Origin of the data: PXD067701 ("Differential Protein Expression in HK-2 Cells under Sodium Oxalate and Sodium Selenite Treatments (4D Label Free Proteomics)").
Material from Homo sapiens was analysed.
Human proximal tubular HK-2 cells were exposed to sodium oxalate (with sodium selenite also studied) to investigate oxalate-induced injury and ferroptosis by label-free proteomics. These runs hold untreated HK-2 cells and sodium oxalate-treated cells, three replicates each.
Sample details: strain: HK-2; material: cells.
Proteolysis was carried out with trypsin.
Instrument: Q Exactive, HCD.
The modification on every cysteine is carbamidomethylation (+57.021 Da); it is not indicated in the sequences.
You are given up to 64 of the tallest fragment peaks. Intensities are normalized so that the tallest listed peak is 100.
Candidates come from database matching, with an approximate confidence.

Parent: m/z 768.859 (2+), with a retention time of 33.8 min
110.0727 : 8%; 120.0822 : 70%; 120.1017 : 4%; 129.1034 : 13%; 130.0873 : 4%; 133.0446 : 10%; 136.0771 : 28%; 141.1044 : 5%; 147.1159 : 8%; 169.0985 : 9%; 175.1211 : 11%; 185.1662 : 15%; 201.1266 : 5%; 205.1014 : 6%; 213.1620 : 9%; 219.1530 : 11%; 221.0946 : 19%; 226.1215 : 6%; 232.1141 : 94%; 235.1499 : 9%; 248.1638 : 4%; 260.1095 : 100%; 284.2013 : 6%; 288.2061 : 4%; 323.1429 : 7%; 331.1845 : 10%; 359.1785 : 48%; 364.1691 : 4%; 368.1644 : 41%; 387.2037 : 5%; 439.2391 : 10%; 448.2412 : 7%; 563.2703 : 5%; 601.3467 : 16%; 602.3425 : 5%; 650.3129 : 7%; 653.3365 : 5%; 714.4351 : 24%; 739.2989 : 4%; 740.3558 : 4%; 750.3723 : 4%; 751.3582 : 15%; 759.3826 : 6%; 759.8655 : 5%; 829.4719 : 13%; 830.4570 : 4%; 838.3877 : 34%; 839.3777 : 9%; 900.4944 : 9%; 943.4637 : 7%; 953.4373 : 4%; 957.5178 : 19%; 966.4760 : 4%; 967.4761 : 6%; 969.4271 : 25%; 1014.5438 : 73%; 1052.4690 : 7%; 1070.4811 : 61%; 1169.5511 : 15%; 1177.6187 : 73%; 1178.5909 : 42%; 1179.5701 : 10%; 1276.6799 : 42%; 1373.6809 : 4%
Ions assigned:
| m/z | ion |
|---|---|
| 147.1159 | y(1) |
| 248.1638 | y(2) |
| 448.2412 | y(4) |
| 563.2703 | y(5) |
| 650.3129 | y(6) |
| 751.3582 | y(7) |
| 838.3877 | y(8) |
| 969.4271 | y(9) |
| 1070.4811 | y(10) |
| 1169.5511 | y(11) |
| 221.0946 | b(2) |
| 368.1644 | b(3) |
| 129.1034 | y(1)-H2O |
| 130.0873 | y(1)-NH3 |
| 1052.4690 | y(10)-H2O |
| 120.0822 | imm. F |
| 136.0771 | imm. Y |
Assignment: YGFVTMSTSDEATK (99%)
Mods: none; Elemental formula: C66H101N15O25S; Monoisotopic mass: 1535.6814 Da; Share of listed intensity explained: 32%; Backbone bonds with an ion: 11 of 13; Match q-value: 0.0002; Source protein: Scaffold attachment factor B2 (SAFB2, Q14151); Cleavage: one end was not made by the enzyme; Residues the ladder does not order: Y1-G2, E11-A12